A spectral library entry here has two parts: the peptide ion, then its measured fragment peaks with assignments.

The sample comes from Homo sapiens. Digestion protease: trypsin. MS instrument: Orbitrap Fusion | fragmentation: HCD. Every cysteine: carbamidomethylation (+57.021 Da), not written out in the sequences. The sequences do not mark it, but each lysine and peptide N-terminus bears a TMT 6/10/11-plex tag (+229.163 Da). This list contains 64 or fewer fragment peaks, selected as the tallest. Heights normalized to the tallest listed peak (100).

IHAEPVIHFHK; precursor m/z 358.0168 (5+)
120.080	32	F immonium
138.065	5	?
157.125	7	?
166.061	15	?
169.133	21	int. PV-CO
173.091	10	int. AE-CO
173.148	18	?
175.118	5	?
175.156	5	?
197.127	6	int. PV
197.602	9	?
201.087	6	int. AE
212.118	7	?
223.154	6	int. IH-CO
226.256	13	?
226.288	10	?
226.662	46	?
227.103	15	int. EP
230.169	100	tag ion
234.123	6	?
240.659	70	b2^2+
244.484	6	?
247.195	8	?
251.150	22	int. IH
257.138	38	int. HF-CO
257.170	30	y2^2+
262.182	5	?
266.491	7	y4^3+
276.178	30	b3^2+
283.509	5	?
285.134	37	int. HF
298.138	7	int. AEP
315.259	19	a1
320.226	5	?
326.701	20	?
329.234	8	?
330.232	57	?
330.276	6	?
330.703	13	y3^2+
340.699	81	b4^2+
343.253	35	b1
346.452	10	?
346.701	6	?
350.215	5	int. VIH
356.218	14	?
366.223	5	?
375.272	5	?
376.274	69	y1
389.225	73	b5^2+
398.217	10	int. IHF
399.233	38	y4^2+
404.181	7	?
420.247	6	?
424.764	5	?
438.759	6	b6^2+
455.775	16	y5^2+
458.277	7	?
475.306	4	?
480.311	50	b2
513.333	65	y2
535.303	5	?
551.347	9	b3
660.402	42	y3
680.391	30	b4
Assignment confidence: confident, 99%

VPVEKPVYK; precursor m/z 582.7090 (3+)
120.081	4	?
136.075	48	Y immonium
156.077	4	?
169.133	3	?
173.150	5	?
175.119	4	?
175.156	4	?
188.160	5	?
197.128	4	?
226.276	9	?
229.166	3	?
230.081	6	?
230.170	100	tag ion
248.180	9	?
301.243	32	a1
329.238	40	b1
344.212	3	?
361.211	6	?
376.275	35	y1
416.270	14	?
432.245	14	?
433.296	5	?
449.268	3	?
487.306	9	?
504.335	20	?
506.330	5	b5^2+
535.343	5	?
539.337	8	y2
545.320	4	?
546.864	4	y5^2+
550.365	3	?
560.304	22	?
563.337	11	?
572.395	4	?
601.386	28	?
611.382	3	y6^2+
615.364	6	?
616.358	3	?
633.376	16	?
654.409	3	?
661.354	11	?
669.413	4	?
683.426	4	int. PVEK
689.348	48	?
708.942	3	?
709.443	29	y8^2+
716.414	10	?
717.429	3	?
735.459	18	y4
748.455	5	?
774.435	5	?
782.499	4	?
794.993	8	?
795.499	10	?
802.432	19	?
835.489	13	?
879.490	4	?
934.558	5	?
965.500	3	?
1005.593	5	?
1006.590	16	?
1008.598	14	?
1260.751	10	?
1262.755	6	?
Assignment confidence: confident, 99%

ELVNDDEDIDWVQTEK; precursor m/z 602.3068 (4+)
120.080	27	?
136.075	79	?
143.118	8	?
159.091	43	W immonium
169.133	5	?
171.091	7	?
171.113	7	?
175.118	15	?
201.123	10	int. DI-CO
217.082	5	int. DE-CO
226.264	17	?
228.133	8	int. VQ
229.118	9	int. DI
230.077	6	int. ND
230.169	76	tag ion
245.075	8	int. DE
248.180	28	?
268.181	9	?
274.119	5	?
302.110	8	?
331.216	5	a1
343.255	9	?
344.144	5	int. DID
358.710	6	y4-H2O^2+
359.210	20	b1
367.228	14	?
376.275	100	y1
430.285	7	?
433.296	15	?
444.301	6	a2
472.296	44	b2
473.331	19	?
487.304	7	y2-H2O
489.283	20	?
489.360	6	?
490.248	6	?
490.331	10	?
505.318	20	y2
531.326	6	?
570.361	8	?
571.364	30	b3
574.377	17	?
575.340	10	?
584.365	22	?
606.367	21	y3
627.372	11	?
638.665	12	?
646.357	9	?
685.406	14	b4
699.391	5	?
702.398	6	?
716.413	9	y4-H2O
717.403	11	y4-NH3
734.423	15	y4
759.438	5	?
796.918	5	?
800.435	9	b5
815.477	9	y5-H2O
825.952	7	?
833.480	9	?
838.433	5	?
847.445	12	?
915.463	11	b6
1159.532	9	b8
Assignment confidence: confident, 99%

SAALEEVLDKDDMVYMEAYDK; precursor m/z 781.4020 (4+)
120.081	100	?
133.042	8	?
136.075	76	Y immonium
159.092	15	?
165.102	9	?
167.082	9	?
173.149	9	?
175.120	9	?
185.091	12	?
207.112	11	?
226.279	39	?
230.170	82	tag ion
235.108	8	?
247.129	9	?
248.180	55	?
261.160	8	?
267.116	10	?
343.253	21	?
376.275	91	y1
390.200	20	?
398.693	40	?
415.195	9	?
434.231	8	?
448.224	17	?
456.336	26	?
459.276	11	b3
489.359	19	?
491.303	40	y2
507.322	9	?
572.356	15	b4
580.363	8	?
588.314	8	int. DKD
607.783	20	?
616.294	21	?
642.806	8	?
654.371	39	y3
668.416	74	?
687.333	38	?
699.496	12	?
701.395	10	b5
707.427	22	?
725.400	29	y4
765.393	8	?
796.379	8	?
800.418	28	?
815.453	8	b11^2+
816.433	13	?
830.443	27	b6
831.430	9	?
833.948	10	?
854.445	17	y5
872.972	48	b12^2+
929.500	10	b7
934.425	13	?
934.915	20	?
938.497	35	b13^2+
939.488	17	?
974.533	10	?
985.494	9	y6
988.018	26	b14^2+
988.536	25	?
1033.547	8	?
1069.559	13	b15^2+
1174.653	8	?
Assignment confidence: confident, 99%

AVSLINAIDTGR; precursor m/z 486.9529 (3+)
120.080	54	?
141.065	5	?
156.076	5	?
157.133	6	?
158.092	28	y1-NH3
158.117	4	?
175.118	30	y1
183.111	6	?
186.087	11	int. NA
215.113	11	y2-NH3
225.097	4	?
226.270	40	?
228.134	8	int. IN
229.117	5	int. ID
230.169	38	tag ion
232.139	5	y2
254.150	9	?
273.212	8	a1
288.202	43	?
289.163	6	?
299.170	4	int. INA
301.205	15	b1
316.161	8	y3-NH3
333.187	64	y3
333.680	18	?
342.688	29	?
356.685	45	?
357.684	4	?
359.212	5	?
361.210	7	?
372.278	6	a2
376.274	8	?
386.260	9	?
400.275	29	b2
429.780	7	?
430.275	6	?
431.188	6	y4-NH3
448.213	49	y4
457.298	4	?
459.311	13	a3
460.277	8	?
469.295	27	b3-H2O
472.304	7	?
473.300	8	?
529.298	5	?
554.384	5	?
561.298	28	y5
572.391	29	a4
573.385	12	?
575.303	48	?
582.375	23	b4-H2O
599.387	4	?
600.389	100	b4
632.338	20	y6
642.321	4	?
686.410	7	?
687.413	12	?
712.360	18	?
713.481	23	b5
729.352	10	y7-NH3
746.372	36	y7
757.357	6	?
801.456	8	?
827.522	6	b6
Assignment confidence: confident, 99%

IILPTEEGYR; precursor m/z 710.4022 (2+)
136.075	27	Y immonium
158.092	13	y1-NH3
173.149	3	?
175.118	35	y1
175.156	4	?
176.159	4	?
181.096	5	int. PT-H2O
186.153	4	?
188.159	8	?
193.097	9	int. GY-CO
199.107	4	int. PT
206.092	3	?
221.091	3	int. GY
221.158	6	?
226.255	4	?
226.287	4	?
228.134	10	?
230.169	100	tag ion
248.180	3	?
310.138	5	int. PTE-H2O
315.258	42	a1
320.226	5	?
321.153	8	y2-NH3
322.149	3	?
328.149	6	int. PTE
342.261	4	?
343.253	61	b1
376.274	6	?
378.175	5	y3-NH3
391.195	6	?
395.202	30	y3
428.344	7	a2
455.349	5	?
456.337	55	b2
457.194	8	int. PTEE
507.224	3	?
514.212	3	int. PTEEG
524.246	19	y4
541.423	4	a3
569.420	48	b3
623.291	5	?
649.281	4	?
653.287	3	y5
677.273	3	int. PTEEGY
749.506	3	b5-H2O
754.328	7	y6
767.519	6	b5
791.365	5	?
825.368	5	?
833.383	3	y7-H2O
834.362	12	y7-NH3
851.387	42	y7
896.578	8	?
947.449	4	y8-NH3
964.470	23	y8
1025.599	4	b7
1077.555	46	y9
1082.635	7	b8
1190.640	13	?
1218.656	4	?
1244.650	5	?
1245.662	7	?
1261.675	17	?
1262.675	49	?
Assignment confidence: confident, 99%